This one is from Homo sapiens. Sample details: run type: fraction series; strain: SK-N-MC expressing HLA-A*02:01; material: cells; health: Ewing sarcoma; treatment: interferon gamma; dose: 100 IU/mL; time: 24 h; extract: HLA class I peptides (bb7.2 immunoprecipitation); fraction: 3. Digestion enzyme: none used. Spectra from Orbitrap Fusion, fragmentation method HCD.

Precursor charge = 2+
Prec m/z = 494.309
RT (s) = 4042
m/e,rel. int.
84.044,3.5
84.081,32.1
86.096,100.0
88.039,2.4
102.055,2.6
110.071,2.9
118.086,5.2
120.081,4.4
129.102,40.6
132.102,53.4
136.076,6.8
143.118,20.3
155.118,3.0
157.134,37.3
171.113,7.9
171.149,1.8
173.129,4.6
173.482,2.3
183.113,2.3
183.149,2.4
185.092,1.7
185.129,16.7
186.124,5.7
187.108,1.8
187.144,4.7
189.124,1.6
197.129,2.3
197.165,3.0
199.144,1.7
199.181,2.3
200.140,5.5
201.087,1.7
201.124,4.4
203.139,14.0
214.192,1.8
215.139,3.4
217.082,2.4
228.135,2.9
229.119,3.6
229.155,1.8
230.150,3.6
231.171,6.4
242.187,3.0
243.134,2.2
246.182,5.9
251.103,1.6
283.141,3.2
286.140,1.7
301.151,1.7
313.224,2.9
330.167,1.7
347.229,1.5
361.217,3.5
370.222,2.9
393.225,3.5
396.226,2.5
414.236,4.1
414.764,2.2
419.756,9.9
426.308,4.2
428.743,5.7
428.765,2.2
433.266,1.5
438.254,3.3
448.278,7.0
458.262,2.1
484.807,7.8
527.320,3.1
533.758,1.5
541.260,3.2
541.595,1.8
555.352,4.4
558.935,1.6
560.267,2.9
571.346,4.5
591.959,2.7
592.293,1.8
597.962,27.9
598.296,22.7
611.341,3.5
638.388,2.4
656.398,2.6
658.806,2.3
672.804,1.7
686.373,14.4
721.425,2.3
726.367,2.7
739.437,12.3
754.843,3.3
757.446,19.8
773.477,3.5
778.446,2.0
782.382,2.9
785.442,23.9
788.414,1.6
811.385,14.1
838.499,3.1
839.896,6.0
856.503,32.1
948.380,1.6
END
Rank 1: KLALETTVL
Conf.: secure, 99%
Mods: none | Chemical formula: C45H82N10O14 | Monoisotopic mass: 986.6012 Da | Explained intensity: 36% | Backbone bonds with an ion: 7 of 8 | Source protein: Actin-related protein 2 (ACTR2, P61160) | Location: 232-240 | Species: Homo sapiens | Measured neutral mass: 986.603 Da | Order not fixed by the main ion series: K1-L2
Annotation: 86.10 Imm-L/I | 132.10 y1 | 84.08 Imm-K-NH3 | 757.45 b7 | 739.44 b7-H2O | 419.76 b8-H2O++ | 231.17 y2 | 555.35 b5 | 426.31 b4 | 84.04 Imm-E-H2O | 838.50 b8-H2O | 242.19 b2 | 370.22 b7-H2O++ | 313.22 b3 | 656.40 b6 | 102.06 Imm-E | 638.39 b6-H2O | 428.77 b8++ | 214.19 a2 | 433.27 y4